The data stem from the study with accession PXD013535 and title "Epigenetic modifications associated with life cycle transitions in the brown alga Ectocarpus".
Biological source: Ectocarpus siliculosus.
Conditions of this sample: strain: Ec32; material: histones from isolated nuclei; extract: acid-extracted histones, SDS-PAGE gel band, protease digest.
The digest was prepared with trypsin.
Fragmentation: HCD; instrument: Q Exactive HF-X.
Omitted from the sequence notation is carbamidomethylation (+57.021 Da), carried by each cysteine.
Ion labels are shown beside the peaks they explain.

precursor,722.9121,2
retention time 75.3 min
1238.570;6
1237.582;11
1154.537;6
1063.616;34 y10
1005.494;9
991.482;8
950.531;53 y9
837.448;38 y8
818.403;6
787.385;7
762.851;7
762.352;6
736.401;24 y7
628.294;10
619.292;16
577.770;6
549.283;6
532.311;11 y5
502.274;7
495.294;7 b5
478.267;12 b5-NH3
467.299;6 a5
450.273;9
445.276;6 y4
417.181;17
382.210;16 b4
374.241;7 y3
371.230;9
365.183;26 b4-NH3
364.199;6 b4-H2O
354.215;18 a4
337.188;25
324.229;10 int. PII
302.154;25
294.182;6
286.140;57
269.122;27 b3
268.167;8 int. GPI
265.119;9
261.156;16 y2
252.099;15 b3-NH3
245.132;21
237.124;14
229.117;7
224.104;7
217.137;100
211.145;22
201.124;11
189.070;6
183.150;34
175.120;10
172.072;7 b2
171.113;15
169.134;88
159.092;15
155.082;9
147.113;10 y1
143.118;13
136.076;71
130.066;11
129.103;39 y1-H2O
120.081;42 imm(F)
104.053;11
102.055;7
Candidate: NGPIILTGFSALNK (almost certain, 99%)
Modifications: none
Bonds covered: 11 of 13
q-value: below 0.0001
Protein: Acetyl-CoA carboxylase, partial (ACC, D7FZG6)
Location: 585-598
Measured neutral mass: 1443.810 Da